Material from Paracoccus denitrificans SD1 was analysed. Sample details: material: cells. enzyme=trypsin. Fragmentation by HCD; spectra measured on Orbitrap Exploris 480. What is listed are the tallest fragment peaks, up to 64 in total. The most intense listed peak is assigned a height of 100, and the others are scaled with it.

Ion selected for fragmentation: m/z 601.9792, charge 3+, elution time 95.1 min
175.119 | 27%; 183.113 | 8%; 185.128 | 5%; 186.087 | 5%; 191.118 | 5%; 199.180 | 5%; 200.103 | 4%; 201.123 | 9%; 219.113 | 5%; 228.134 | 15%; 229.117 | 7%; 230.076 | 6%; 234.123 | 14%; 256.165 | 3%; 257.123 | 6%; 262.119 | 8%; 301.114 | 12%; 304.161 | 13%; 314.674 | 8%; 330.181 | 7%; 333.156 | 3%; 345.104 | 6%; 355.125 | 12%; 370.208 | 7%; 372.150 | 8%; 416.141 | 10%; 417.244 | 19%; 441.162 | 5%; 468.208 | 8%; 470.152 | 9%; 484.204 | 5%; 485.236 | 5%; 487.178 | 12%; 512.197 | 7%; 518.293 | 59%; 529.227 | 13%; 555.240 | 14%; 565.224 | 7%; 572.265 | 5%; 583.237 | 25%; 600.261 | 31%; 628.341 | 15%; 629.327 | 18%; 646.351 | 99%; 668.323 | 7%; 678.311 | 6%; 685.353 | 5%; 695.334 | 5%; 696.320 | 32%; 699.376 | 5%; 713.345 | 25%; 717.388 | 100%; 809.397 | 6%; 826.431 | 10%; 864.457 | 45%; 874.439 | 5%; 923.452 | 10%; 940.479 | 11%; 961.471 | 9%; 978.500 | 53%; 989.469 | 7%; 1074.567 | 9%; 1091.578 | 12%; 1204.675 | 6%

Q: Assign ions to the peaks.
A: 175.119: y1 +R, 304.161: y2 +E, 417.244: y3 +L, 518.293: y4 +T, 646.351: y5 +Q, 717.388: y6 +A, 864.457: y7 +F, 978.500: y8 +N, 1091.578: y9 +L, 1204.675: y10 +L, 229.117: b2 +LD, 529.227: b5 +DNA, 600.261: b6 +A, 713.345: b7 +L, 826.431: b8 +L, 940.479: b9 +N, 628.341: y5-H2O, 629.327: y5-NH3, 314.674: y5-H2O(2+), 699.376: y6-H2O, 961.471: y8-NH3, 1074.567: y9-NH3, 441.162: b4-NH3, 512.197: b5-NH3, 583.237: b6-NH3, 695.334: b7-H2O, 696.320: b7-NH3, 809.397: b8-NH3, 923.452: b9-NH3, 201.123: a2, 572.265: a6, 685.353: a7, 185.128: AL internal, 186.087: NA internal, 191.118: FA-CO internal, 200.103: AQ internal, 219.113: FA internal, 228.134: LN internal, 230.076: DN internal, 234.123: NF-CO internal, 256.165: AAL internal, 257.123: NAA internal, 262.119: NF internal, 301.114: DNA internal, 333.156: NFA internal, 345.104: DDN internal, 370.208: NAAL internal, 372.150: DNAA internal, 416.141: DDNA internal

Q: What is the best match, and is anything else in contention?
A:
1. LDDNAALLNFAQTLER - 99%

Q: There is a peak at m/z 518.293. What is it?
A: That peak, m/z 518.293, is y4: the last 4 residues (TLER), charge 1+.

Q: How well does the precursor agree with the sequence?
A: We calculate m/z 601.9794, so the error is -0.3 ppm.